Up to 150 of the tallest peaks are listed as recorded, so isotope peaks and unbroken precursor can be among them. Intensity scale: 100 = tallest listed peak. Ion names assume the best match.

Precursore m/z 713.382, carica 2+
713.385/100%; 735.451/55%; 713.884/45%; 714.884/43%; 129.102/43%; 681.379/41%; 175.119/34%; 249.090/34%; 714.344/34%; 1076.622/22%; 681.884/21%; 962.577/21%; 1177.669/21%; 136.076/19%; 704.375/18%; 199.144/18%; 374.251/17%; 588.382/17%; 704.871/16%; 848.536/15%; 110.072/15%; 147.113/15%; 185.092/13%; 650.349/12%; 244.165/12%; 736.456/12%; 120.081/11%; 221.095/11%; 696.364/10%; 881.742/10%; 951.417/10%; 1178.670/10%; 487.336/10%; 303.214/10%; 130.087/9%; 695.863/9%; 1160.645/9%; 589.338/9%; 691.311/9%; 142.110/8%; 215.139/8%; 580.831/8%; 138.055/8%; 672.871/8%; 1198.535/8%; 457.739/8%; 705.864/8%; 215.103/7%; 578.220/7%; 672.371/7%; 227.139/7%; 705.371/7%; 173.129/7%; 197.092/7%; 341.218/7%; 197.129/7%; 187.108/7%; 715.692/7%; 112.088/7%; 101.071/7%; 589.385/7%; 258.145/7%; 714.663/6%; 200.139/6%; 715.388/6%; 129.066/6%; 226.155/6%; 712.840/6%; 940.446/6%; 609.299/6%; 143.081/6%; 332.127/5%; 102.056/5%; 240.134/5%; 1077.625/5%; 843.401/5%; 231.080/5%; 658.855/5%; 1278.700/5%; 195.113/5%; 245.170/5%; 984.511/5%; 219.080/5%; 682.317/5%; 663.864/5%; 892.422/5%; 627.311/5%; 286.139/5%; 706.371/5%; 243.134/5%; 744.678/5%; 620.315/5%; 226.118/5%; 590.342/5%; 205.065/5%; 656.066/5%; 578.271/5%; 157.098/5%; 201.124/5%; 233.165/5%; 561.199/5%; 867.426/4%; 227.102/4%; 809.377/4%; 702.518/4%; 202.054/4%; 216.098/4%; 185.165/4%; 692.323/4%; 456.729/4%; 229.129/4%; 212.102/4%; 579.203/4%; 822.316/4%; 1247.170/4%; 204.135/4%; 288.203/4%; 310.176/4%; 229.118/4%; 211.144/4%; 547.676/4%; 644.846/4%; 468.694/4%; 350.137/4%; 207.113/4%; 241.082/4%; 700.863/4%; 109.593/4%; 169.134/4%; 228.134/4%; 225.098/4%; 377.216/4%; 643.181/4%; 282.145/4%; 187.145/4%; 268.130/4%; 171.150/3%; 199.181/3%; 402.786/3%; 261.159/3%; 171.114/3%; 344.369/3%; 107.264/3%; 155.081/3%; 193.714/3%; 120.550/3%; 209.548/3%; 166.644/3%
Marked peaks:
y1 +R: 175.119
y2 +K: 303.214
y3 +A: 374.251
y4 +I: 487.336
y5 +T: 588.382
y6 +F: 735.451
y7 +I: 848.536
y8 +N: 962.577
y9 +N: 1076.622
y10 +T: 1177.669
y10(2+): 589.338
b2 +M[+15.9949]T: 249.090
b3 +T: 350.137
b5 +NN: 578.220
b6 +I: 691.311
y10-NH3: 1160.645
b2-CH4SO: 185.092
b2-H2O: 231.080
b3-CH4SO: 286.139
b3-H2O: 332.127
b5-NH3: 561.199
b6-CH4SO: 627.311
a2: 221.095
precursor-CH4SO(2+): 681.379
precursor-H2O(2+): 704.375
imm R-NH3: 112.088
imm F: 120.081
y5 isotope: 589.385
precursor-CH4SO(2+) isotope: 681.884
precursor-H2O(2+) isotope: 704.871
precursor-H2O(2+) 2nd isotope: 705.371
y6 isotope: 736.456
y9 isotope: 1077.625
y10 isotope: 1178.670
Hits: {"M[+15.9949]TTNNIFTIAKR": 0.99}
Calculated mass: 1424.7446 Da | Explained intensity: 36% | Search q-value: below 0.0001 | From protein: AP complex subunit beta (AP-1-2beta, Q24253) | Position in protein: 851-862 | Species: Drosophila melanogaster | Measured neutral mass: 1424.749 Da

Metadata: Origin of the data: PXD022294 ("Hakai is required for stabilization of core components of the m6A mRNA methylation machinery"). The sample material stems from Drosophila melanogaster. Digest: trypsin. Spectra from Q Exactive Plus, fragmentation method HCD.